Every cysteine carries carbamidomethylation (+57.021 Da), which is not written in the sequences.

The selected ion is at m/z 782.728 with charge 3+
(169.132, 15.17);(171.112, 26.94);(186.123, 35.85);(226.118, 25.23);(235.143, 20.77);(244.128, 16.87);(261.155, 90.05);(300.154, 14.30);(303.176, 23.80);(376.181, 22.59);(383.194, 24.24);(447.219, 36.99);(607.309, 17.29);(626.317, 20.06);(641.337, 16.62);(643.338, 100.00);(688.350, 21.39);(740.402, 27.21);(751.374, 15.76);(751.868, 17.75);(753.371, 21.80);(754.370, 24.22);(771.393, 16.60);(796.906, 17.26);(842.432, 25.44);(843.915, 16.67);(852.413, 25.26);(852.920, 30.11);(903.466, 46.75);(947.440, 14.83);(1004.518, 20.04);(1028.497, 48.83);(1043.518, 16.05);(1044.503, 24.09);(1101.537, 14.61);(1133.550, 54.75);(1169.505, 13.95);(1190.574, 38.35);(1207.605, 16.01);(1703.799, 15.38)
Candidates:
* GIEANRVYTEGKGEAQPVADNK - 99%
Elemental formula: C99H160N30O36; Matched intensity: 77%; Bond coverage: 16 of 21; Order not shown by the fragments: G1-I2, A4-R6, P17-V18, N21-K22
Ion assignments:
261.16	y(2)
376.18	y(3)
447.22	y(4)
643.34	y(6)
771.39	y(7)
842.43	y(8)
1028.50	y(10)
607.31	y(12)^2+
171.11	b(2)
300.15	b(3)
641.34	b(6)
740.40	b(7)
903.47	b(8)
1004.52	b(9)
1133.55	b(10)
1190.57	b(11)
688.35	b(13)^2+
852.41	b(16)^2+
1043.52	b(20)^2+
244.13	y(2)-NH3
626.32	y(6)-NH3
754.37	y(7)-NH3
186.12	GK internal
226.12	QP internal
383.19	PVAD internal
852.92	b(16)^2+ M+1

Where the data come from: The protein sample was treated with trypsin for digestion. Which instrument and fragmentation? Q Exactive Plus and HCD.